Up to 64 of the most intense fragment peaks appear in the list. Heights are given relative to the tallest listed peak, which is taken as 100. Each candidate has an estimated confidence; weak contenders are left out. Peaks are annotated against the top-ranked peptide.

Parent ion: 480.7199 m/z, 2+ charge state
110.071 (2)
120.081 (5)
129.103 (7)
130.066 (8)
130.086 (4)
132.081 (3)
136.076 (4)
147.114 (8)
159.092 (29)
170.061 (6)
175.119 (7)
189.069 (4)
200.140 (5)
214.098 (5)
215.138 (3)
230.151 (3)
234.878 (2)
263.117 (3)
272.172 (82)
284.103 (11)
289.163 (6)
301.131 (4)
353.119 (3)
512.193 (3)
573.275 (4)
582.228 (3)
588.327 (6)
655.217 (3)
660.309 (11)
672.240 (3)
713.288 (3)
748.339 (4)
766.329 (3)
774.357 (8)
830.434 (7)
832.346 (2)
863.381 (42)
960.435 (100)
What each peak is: 175.119 (y1 +R); 272.172 (y2 +P); 573.275 (y4 +WD); 660.309 (y5 +S); 774.357 (y6 +N); 301.131 (b2 +WN); 284.103 (b2-17); 672.240 (b5-17); 960.435 (parent); 159.092 (immonium W)
Putative peptide: WNSWDPR [0.95]
Modified residues: none; Elemental formula: C44H57N13O12; Theoretical neutral mass: 959.4250 Da; Mass error: +0.3 ppm; Cleavages seen: 5 of 6; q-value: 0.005

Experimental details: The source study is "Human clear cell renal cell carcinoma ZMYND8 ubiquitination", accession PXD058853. Taxonomy: Homo sapiens. Protease: trypsin. Analysis was carried out on LTQ Orbitrap Elite. Fragment m/z values are singly charged equivalents where a charge could be assigned, and as recorded otherwise.